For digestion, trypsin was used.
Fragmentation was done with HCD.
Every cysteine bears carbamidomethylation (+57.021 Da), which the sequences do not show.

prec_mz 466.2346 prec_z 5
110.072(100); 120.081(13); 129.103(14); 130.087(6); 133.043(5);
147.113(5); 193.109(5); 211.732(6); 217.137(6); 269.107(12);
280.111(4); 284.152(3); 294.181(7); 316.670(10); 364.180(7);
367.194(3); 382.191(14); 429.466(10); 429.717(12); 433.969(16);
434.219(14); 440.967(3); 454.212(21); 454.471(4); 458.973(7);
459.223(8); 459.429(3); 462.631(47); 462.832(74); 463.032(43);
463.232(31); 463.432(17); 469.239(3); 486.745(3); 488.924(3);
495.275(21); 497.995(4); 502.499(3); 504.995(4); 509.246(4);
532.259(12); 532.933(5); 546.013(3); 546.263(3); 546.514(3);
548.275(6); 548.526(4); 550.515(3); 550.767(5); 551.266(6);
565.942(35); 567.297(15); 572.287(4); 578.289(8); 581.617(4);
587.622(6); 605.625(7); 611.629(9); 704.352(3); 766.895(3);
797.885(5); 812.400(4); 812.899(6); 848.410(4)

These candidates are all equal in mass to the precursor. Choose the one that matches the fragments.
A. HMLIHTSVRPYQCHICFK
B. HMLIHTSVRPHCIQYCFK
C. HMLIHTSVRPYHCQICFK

The answer is A. Series b and y, matched ions: 18 for A, 14 for B and 16 for C.

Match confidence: confident, 99%
Peak annotations: {"Imm-H": 110.07, "Imm-F": 120.08, "y1-H2O": 129.10, "y1-NH3": 130.09, "Imm-C(cam)": 133.04, "y1": 147.11, "b2": 269.11, "y4++": 284.15, "y2": 294.18, "b5++": 316.67, "b3-H2O": 364.18, "b6++": 367.19, "b3": 382.19, "y3": 454.21, "precursor-H2O^5": 462.63, "precursor-NH3^5": 462.83, "precursor-NH3^5 M+1": 463.03, "precursor-NH3^5 M+2": 463.23, "precursor-NH3^5 M+3": 463.43, "b4": 495.28, "y12+++": 532.26, "y13+++": 565.94, "y4": 567.30, "b14+++": 587.62, "y14+++": 611.63, "y5": 704.35, "y12++": 797.89, "b13++": 812.40, "b13++ M+1": 812.90, "y13++": 848.41}